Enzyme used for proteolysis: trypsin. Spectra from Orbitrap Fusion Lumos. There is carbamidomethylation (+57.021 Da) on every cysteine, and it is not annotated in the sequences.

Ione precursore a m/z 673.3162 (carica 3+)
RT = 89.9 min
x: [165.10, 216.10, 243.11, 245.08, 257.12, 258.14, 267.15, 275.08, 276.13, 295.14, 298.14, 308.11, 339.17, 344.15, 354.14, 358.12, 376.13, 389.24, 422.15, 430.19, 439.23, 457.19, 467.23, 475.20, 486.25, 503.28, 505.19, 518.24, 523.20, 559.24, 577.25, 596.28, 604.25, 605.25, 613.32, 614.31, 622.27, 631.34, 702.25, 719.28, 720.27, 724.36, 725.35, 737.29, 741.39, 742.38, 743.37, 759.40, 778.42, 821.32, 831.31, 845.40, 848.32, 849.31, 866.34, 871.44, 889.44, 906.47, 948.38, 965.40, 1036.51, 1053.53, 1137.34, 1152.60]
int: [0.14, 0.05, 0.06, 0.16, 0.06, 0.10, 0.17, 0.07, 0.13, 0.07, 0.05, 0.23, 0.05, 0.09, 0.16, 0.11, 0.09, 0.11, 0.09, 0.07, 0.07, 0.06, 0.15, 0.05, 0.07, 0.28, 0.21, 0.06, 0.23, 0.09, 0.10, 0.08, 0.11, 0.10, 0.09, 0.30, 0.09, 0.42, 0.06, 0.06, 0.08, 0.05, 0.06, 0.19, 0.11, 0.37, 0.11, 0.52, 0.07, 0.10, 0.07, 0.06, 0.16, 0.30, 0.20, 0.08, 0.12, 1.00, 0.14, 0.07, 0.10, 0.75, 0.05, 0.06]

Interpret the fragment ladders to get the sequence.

The precursor sits at m/z 673.3162 with charge 3+, so the neutral mass is 2016.927 Da.

y series, C-terminal residue first, counted from water plus a proton (19.018):
y(n) 389.24: +370.22 = an unassigned stretch
y(n) 503.28: +114.04 = N
y(n) 631.34: +128.06 = Q
y(n) 759.40: +128.06 = Q
y(n) 906.47: +147.07 = F
y(n) 1053.53: +147.06 = F
y(n) 1152.60: +99.07 = V
MH+ minus the last y ion: 865.33 = an unassigned stretch

b ladder from the N-terminus, baseline proton = 1.007:
b2 308.11: +307.10 = perhaps C(+57.02) + F (order unknown)
b3 422.15: +114.04 = N
b4 523.20: +101.05 = T
b5 622.27: +99.07 = V
b6 737.29: +115.02 = D
b7 866.34: +129.05 = E
b8 965.40: +99.06 = V

Combined: <307.10>NTVDEVFFQQN<370.22>. These steps give only the mass of each gap.

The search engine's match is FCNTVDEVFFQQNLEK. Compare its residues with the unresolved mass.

The gap of 307.10 is FC(+57.02), calculated 307.099.
The gap of 370.22 is LEK, calculated 370.222.
The whole peptide comes to 2016.925 Da, against 2016.927 measured.

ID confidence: confident
Fragment assignments: 389.24 y3, 503.28 y4, 631.34 y5, 759.40 y6, 906.47 y7, 1053.53 y8, 1152.60 y9, 308.11 b2, 422.15 b3, 523.20 b4, 622.27 b5, 737.29 b6, 866.34 b7, 965.40 b8, 258.14 y2-H2O, 486.25 y4-NH3, 614.31 y5-NH3, 741.39 y6-H2O, 742.38 y6-NH3, 889.44 y7-NH3, 1036.51 y8-NH3, 505.19 b4-H2O, 604.25 b5-H2O, 719.28 b6-H2O, 720.27 b6-NH3, 848.32 b7-H2O, 849.31 b7-NH3, 948.38 b8-NH3, 216.10 internal NT, 243.11 internal QN, 245.08 internal DE, 257.12 internal QQ, 267.15 internal FF-CO, 275.08 internal CN, 276.13 internal FQ, 295.14 internal FF, 344.15 internal VDE, 358.12 internal CNT-H2O, 376.13 internal CNT, 475.20 internal CNTV, 518.24 internal FQQN